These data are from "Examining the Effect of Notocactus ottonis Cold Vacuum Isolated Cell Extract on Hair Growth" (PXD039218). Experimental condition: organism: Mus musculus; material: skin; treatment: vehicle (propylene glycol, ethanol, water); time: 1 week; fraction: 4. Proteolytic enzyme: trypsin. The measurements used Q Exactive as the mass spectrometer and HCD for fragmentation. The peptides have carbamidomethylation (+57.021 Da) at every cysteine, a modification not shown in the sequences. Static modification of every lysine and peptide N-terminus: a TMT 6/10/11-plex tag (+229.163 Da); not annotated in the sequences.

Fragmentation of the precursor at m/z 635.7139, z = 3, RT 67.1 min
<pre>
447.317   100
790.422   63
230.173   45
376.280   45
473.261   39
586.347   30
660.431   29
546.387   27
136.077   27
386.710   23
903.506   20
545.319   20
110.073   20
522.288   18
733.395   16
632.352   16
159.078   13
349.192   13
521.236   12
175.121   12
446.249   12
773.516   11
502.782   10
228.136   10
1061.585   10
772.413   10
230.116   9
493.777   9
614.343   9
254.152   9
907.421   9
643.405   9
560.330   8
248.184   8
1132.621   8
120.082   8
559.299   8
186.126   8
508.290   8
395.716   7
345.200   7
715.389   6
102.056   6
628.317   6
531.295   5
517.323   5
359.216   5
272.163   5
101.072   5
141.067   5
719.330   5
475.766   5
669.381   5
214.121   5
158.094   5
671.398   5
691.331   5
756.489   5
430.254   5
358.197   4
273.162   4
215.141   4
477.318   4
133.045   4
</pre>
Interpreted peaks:
141.07 → int. TG-H2O
159.08 → int. TG
186.13 → int. NV-CO
214.12 → int. NV
215.14 → int. LT
228.14 → int. LN
230.12 → int. TGA
230.17 → cleaved tag
254.15 → int. TGL-H2O
272.16 → int. TGL
345.20 → b1
376.28 → y1
446.25 → b2
447.32 → y2
517.32 → a3
545.32 → b3
546.39 → y3
614.34 → b4-H2O
632.35 → b4
643.41 → y4-NH3
660.43 → y4
715.39 → b5-H2O
733.40 → b5
756.49 → y5-NH3
772.41 → b6-H2O
773.52 → y5
790.42 → b6
903.51 → b7
1061.59 → b9
1132.62 → b10
Candidate sequences:
1. DTVSTGLTGALNVAK (high, 99%)
Modified residues: only the fixed ones
Chemical formula: C77[13C]8H147N19[15N]2O27
Cleavages seen: 13 of 14
Source protein: Perilipin-4 (Plin4, A0A571BEC9)
Location: 627-641
Order not fixed by the main ion series: T8-G9